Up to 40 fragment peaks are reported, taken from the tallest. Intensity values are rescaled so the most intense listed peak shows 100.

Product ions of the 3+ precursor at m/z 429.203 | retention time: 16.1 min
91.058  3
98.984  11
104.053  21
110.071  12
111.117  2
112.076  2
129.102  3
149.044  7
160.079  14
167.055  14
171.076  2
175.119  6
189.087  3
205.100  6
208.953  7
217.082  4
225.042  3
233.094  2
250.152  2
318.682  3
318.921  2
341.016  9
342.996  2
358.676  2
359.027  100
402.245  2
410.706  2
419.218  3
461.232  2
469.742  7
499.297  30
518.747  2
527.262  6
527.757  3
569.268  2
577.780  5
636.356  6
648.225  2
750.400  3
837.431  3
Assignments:
m/z 175.12: y1
m/z 402.25: y3
m/z 499.30: y4
m/z 250.15: y4^2+
m/z 636.36: y5
m/z 318.68: y5^2+
m/z 750.40: y6
m/z 837.43: y7
m/z 419.22: y7^2+
m/z 469.74: y8^2+
m/z 577.78: y10^2+
m/z 233.09: b2
m/z 410.71: y7-NH3^2+
m/z 461.23: y8-NH3^2+
m/z 518.75: y9-NH3^2+
m/z 569.27: y10-NH3^2+
m/z 205.10: a2
m/z 104.05: imm M
m/z 110.07: imm H
Top candidate: MTDTSNHPNIR (prob. 99%)
Modified residues: none
Formula: C51H84N18O19S
Share of listed intensity explained: 37%
Bonds covered: 9 of 10
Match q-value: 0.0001
Stretches of unproven order: N9-I10

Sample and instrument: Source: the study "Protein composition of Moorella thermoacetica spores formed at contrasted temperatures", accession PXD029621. The sample under study is from Moorella thermoacetica ATCC 39073. Experimental condition: strain: ATCC 39073; material: spores; treatment: sporulation at 55 °C; medium: meat liver agar; extract: total spore protein extract. Digest: trypsin. Fragment spectra were generated by HCD and measured on Exactive Plus.